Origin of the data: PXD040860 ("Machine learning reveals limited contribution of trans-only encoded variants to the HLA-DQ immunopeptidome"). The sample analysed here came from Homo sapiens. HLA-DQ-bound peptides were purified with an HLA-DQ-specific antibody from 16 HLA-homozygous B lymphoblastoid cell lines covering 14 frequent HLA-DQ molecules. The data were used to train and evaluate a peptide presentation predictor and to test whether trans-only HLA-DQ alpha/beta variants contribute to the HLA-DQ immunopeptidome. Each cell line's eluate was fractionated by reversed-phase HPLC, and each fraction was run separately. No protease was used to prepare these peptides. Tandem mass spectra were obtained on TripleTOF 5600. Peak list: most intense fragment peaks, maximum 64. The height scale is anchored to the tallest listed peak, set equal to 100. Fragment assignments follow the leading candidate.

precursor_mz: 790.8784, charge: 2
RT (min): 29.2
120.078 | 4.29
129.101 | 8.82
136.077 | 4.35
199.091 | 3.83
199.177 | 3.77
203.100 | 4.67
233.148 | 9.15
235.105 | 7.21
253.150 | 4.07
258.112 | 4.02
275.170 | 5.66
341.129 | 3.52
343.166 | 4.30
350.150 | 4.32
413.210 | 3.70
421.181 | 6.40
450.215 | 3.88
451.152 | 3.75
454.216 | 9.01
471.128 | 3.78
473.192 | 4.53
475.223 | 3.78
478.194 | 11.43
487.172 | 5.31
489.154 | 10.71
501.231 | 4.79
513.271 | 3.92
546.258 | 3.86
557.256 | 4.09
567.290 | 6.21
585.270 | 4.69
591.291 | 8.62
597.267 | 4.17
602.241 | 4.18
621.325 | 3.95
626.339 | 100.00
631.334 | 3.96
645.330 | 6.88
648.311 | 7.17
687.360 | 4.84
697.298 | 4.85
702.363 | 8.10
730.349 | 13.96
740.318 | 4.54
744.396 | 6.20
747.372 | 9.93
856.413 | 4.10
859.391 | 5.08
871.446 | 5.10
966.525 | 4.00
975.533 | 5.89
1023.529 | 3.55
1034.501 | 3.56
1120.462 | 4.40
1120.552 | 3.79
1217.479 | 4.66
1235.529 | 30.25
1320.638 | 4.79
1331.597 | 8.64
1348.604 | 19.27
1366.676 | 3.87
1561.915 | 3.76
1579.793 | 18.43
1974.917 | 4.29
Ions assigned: y2 +IT = 233.148, b2 +YA = 235.105, b4 +NE = 478.194, b5 +L = 591.291, b6 +G = 648.311, b7 +V = 747.372, b10 +EDE = 1120.462, b11 +D = 1235.529, b12 +I = 1348.604, b7-NH3 = 730.349, b8-NH3 = 859.391, b11-H2O = 1217.479, b12-NH3 = 1331.597, int(VEDE) = 473.192, int(EDED) = 489.154, imm Y = 136.077
ID: YANELGVEDEDIIT 0.99
Monoisotopic mass: 1579.7253 Da
Explained intensity: 32%
Bond coverage: 8 of 13
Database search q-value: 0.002
Organism: Homo sapiens
Precursor neutral mass: 1579.742 Da
Order not shown by the fragments: Y1-A2, N3-E4, E8-E10, I13-T14